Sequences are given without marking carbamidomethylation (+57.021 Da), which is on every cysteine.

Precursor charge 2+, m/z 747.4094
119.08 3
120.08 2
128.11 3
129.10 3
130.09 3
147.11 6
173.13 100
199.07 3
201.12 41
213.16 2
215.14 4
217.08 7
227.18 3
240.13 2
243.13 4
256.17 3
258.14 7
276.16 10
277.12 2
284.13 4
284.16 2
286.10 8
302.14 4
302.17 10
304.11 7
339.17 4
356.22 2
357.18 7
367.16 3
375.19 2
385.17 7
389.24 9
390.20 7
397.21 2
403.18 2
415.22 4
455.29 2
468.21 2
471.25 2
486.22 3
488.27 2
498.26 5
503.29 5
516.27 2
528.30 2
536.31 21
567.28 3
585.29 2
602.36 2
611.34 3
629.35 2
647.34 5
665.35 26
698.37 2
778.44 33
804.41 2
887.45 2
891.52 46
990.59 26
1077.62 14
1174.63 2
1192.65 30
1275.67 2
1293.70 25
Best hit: SLTN(+0.98)SVLIEFLEK
Certainty: 0.99
Other candidates: none
Modifications: deamidation on N4
Mass error: +1.2 ppm
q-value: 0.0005
Measured neutral mass: 1492.804 Da
Peak annotations: imm. F 120.08; y1-H2O 129.10; y1-NH3 130.09; y1 147.11; a2 173.13; int(TN(+0.98)-H2O) 199.07; b2 201.12; int(VL) 213.16; int(LT) 215.14; int(TN(+0.98)) 217.08; int(LI) 227.18; int(IE) 243.13; y2-H2O 258.14; y2 276.16; int(EF) 277.12; int(N(+0.98)SV-H2O) 284.13; b3-H2O 284.16; int(TN(+0.98)S-H2O) 286.10; int(N(+0.98)SV) 302.14; b3 302.17; int(TN(+0.98)S) 304.11; int(LIE) 356.22; y3 389.24; int(IEF) 390.20; int(TN(+0.98)SV) 403.18; int(N(+0.98)SVL) 415.22; int(VLIE) 455.29; b5-H2O 486.22; int(LIEF) 503.29; y4 536.31; b6-H2O 585.29; y5 665.35; b7-H2O 698.37; y6 778.44; y7 891.52; y8 990.59; y9 1077.62; y10-H2O 1174.63; y10 1192.65; y11 1293.70

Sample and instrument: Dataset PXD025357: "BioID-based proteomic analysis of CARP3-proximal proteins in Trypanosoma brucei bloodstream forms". Sample origin: Trypanosoma brucei. The sample: material: cells; time: bloodstream form. Cleaved with trypsin. Data acquired on Q Exactive. Note that fragments of known charge are reported as if singly charged.